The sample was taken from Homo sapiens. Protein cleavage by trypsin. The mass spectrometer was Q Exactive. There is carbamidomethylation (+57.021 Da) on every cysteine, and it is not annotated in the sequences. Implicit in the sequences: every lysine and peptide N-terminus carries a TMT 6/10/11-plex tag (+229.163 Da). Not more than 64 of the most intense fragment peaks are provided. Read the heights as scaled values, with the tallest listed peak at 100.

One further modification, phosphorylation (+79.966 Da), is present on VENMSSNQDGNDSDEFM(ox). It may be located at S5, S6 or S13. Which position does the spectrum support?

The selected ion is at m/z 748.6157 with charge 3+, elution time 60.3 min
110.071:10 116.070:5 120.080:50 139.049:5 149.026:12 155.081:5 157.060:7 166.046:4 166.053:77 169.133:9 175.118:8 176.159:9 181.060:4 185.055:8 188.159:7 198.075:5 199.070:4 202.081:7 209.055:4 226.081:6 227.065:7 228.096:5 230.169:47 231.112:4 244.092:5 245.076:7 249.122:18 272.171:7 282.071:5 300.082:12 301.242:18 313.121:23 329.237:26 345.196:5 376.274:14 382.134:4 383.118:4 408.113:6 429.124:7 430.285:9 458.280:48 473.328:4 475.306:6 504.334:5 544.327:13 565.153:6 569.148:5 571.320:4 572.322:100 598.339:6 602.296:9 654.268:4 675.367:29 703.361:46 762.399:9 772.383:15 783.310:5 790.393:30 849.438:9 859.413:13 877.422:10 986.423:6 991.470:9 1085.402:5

The modification lies on S13, hence VENMSSNQDGNDS(ph)DEFM(ox). The signal assigned to b6 at 877.422 and b7 at 991.470 is compatible with S13 and not with S6. It is S13, and not S5, that fits b5 at 790.393, b6 at 877.422 and b7 at 991.470.

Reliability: 98%
Assigned peaks: 572.322 b3, 166.053 y1, 120.080 imm. F, 458.280 b2, 230.169 tag ion, 703.361 b4, 790.393 b5, 675.367 a4, 329.237 b1, 313.121 y2, 249.122 y2-CH4SO, 301.242 a1, 772.383 b5-H2O, 544.327 a3, 859.413 b6-H2O, 877.422 b6, 991.470 b7, 430.285 a2, 762.399 a5, 245.076 internal DE, 202.081 internal SN, 227.065 internal DE-H2O, 226.081 internal EN-H2O, 244.092 internal EN